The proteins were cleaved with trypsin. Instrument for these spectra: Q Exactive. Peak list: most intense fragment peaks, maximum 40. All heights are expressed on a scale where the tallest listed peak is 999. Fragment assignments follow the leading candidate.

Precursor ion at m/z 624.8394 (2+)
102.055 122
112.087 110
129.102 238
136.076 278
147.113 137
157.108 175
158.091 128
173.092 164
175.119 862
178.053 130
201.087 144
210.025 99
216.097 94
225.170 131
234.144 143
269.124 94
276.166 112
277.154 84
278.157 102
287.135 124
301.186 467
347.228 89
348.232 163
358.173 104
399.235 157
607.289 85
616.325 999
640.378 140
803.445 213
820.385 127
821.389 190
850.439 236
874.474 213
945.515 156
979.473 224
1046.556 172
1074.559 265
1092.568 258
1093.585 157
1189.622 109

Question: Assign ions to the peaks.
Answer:
y_1 +R 175.119
y_8 850.439
y_9 +E 979.473
y_10 +I 1092.568
b_3 +RIE 399.235
b_6 +AGL 640.378
b_7 +Y 803.445
b_8 +A 874.474
b_9 +A 945.515
b_10 +E 1074.559
y_1-H2O 157.108
y_1-NH3 158.091
y_2-NH3 287.135
y_3-NH3 358.173
a_10 1046.556
parent-NH3²⁺ 616.325
internal EA-CO 173.092
internal EA 201.087
internal LY 277.154
immonium E 102.055
immonium R-NH3 112.087
immonium Y 136.076

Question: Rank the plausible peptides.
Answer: RIEAGLYAAER [99%]

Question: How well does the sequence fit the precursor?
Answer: m/z (calc) = 624.8384; error = +1.6 ppm.

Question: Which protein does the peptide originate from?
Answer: RNA polymerase sigma factor SigA (sigA, A0A9R0NUY9), residues 191 to 201.

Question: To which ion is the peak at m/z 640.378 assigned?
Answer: The ion at m/z 640.378 is b_6, corresponding to the first 6 residues (RIEAGL), charge 1+.

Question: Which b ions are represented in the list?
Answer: b3, b6, b7, b8, b9 and b10.